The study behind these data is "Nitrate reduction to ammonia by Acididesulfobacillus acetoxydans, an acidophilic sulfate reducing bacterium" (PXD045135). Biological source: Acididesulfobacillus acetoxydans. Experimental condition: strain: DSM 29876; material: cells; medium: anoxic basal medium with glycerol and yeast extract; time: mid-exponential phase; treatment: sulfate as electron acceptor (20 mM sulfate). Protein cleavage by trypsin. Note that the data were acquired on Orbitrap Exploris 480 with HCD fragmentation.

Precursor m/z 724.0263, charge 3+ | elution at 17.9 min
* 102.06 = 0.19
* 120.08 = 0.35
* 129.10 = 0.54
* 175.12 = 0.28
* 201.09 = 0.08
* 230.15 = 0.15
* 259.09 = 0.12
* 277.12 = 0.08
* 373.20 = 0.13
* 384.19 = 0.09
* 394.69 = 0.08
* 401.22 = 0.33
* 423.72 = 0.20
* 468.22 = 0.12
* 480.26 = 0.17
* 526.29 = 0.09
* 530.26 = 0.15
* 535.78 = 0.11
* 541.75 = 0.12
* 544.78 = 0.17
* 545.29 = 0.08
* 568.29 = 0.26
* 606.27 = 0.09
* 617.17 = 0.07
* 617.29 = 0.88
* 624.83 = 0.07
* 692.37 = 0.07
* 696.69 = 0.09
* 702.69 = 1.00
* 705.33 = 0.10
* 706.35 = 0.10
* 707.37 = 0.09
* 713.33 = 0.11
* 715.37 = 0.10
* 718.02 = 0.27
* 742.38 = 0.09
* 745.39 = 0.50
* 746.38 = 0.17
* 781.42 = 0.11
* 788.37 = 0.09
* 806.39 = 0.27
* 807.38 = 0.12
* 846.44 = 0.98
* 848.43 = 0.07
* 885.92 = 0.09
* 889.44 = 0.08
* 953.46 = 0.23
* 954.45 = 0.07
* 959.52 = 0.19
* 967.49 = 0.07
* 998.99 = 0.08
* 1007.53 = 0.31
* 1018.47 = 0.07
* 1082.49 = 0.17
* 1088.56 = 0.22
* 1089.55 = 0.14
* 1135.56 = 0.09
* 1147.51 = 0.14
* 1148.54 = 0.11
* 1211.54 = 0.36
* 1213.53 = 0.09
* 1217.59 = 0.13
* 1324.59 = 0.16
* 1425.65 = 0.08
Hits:
1. RQM(+15.99)SVSTFEEITKSEPER: 99%
Modified residues: oxidation on M3 | Theoretical neutral mass: 2169.0372 Da | Matched intensity: 70% | Cleavages seen: 11 of 17 | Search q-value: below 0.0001 | Source protein: Large ribosomal subunit protein uL2 (rplB, A0A8S0WLR4) | Precursor neutral mass: 2169.057 Da | Order taken from the database: R1-S6, P16-E17
Matched peaks:
  102.06 Imm-E
  120.08 Imm-F
  175.12 y1
  230.15 internal TK
  259.09 internal EE
  277.12 internal FE
  373.20 y6^2
  384.19 y3-NH3
  394.69 b7-H2O^2
  401.22 y3
  423.72 y7^2
  468.22 b8-H2O^2
  480.26 y8^2
  530.26 y4
  535.78 y9-H2O^2
  541.75 b9^2
  544.78 y9^2
  606.27 b10^2
  617.29 y5
  702.69 p-CH4SO^3
  705.33 b6
  713.33 b12^2
  718.02 p-H2O^3
  742.38 b7-CH4SO
  745.39 y6
  788.37 b7-H2O
  806.39 b7
  846.44 y7
  953.46 b8
  959.52 y8
  1082.49 b9
  1088.56 y9
  1211.54 b10
  1217.59 y10
  1425.65 b12